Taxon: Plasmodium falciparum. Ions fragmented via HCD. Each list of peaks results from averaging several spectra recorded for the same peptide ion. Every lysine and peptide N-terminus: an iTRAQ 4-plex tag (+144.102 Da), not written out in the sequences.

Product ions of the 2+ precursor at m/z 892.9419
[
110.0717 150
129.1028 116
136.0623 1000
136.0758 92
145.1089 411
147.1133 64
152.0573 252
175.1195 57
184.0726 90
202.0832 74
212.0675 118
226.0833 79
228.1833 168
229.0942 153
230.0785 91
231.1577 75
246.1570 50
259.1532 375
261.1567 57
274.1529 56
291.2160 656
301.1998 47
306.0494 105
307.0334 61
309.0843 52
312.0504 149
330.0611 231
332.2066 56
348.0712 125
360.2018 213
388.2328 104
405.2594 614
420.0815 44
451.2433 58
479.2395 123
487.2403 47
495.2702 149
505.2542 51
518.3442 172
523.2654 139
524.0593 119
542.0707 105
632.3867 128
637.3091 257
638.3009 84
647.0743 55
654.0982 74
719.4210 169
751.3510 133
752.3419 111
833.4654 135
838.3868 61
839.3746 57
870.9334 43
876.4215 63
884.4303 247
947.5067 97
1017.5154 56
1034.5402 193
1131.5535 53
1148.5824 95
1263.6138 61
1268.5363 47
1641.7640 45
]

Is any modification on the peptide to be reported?
Negative.

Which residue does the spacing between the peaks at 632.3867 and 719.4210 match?
Gap: 87.0343 | Match: serine (S) | Residue mass: 87.0320

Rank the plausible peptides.
NTYNNSNNSNINK (firm)

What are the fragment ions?
ion	m/z
imm(Y)	136.0758
intact tag	145.1089
int NS-H2O	184.0726
int NS	202.0832
int NN	229.0942
a1	231.1577
b1	259.1532
y1	291.2160
a2	332.2066
b2	360.2018
y2-NH3	388.2328
y2	405.2594
a3	495.2702
b3-H2O	505.2542
y3	518.3442
b3	523.2654
y4	632.3867
b4	637.3091
y5	719.4210
b5	751.3510
b5 isotope	752.3419
y6	833.4654
b6	838.3868
precursor-NH3 2+	884.4303
y7	947.5067
y8-NH3	1017.5154
y8	1034.5402
y9-NH3	1131.5535
y9	1148.5824

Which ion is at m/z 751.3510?
m/z 751.3510 corresponds to b5, i.e. the first 5 residues (NTYNN), charge 1+.

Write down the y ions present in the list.
y1, y2, y3, y4, y5, y6, y7, y8 and y9.

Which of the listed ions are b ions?
b1, b2, b3, b4, b5 and b6.